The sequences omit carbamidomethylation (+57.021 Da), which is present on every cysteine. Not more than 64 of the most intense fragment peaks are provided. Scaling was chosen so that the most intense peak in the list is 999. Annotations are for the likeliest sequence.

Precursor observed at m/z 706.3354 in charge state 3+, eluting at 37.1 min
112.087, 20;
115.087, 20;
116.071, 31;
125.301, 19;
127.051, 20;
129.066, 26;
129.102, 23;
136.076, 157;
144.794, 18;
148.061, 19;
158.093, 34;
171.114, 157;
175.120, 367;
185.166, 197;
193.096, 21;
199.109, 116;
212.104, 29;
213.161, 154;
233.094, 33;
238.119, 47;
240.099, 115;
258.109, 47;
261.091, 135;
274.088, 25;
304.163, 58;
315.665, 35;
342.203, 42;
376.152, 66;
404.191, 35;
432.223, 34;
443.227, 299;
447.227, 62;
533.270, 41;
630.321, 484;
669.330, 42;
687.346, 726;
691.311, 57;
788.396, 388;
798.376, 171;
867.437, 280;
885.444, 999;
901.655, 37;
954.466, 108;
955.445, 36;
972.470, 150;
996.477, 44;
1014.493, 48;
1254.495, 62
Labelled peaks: 885.444 is y(8) | 687.346 is y(6) | 630.321 is y(5) | 788.396 is y(7) | 175.120 is y(1) | 443.227 is y(8)++ | 867.437 is y(8)-H2O | 185.166 is a(2) | 171.114 is internal PT-CO | 213.161 is b(2) | 972.470 is b(9) | 261.091 is internal ME | 199.109 is internal PT | 240.099 is internal EQ-H2O | 954.466 is b(9)-H2O | 304.163 is y(2) | 1014.493 is y(9) | 258.109 is internal EQ | 996.477 is y(9)-H2O | 342.203 is b(3) | 669.330 is y(6)-H2O | 533.270 is y(4) | 955.445 is b(9)-NH3 | 315.665 is y(5)++ | 432.223 is y(3) | 158.093 is y(1)-NH3 | 233.094 is internal ME-CO | 112.087 is imm(R-NH3)
Candidates: {"LVEQQTDSAMEPTGPTQER": 0.99}
Mass error: +4.8 ppm
Share of listed intensity explained: 85%
Bond coverage: 12 of 18
Protein match: Guanine nucleotide-binding protein-like 1 (GNL1, P36915)
Residues: 337-355
Organism: Homo sapiens
Observed mass: 2115.984 Da
Stretches of unproven order: L1-V2, Q4-A9

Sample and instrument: The sample originates from Homo sapiens. The fragmentation method was HCD.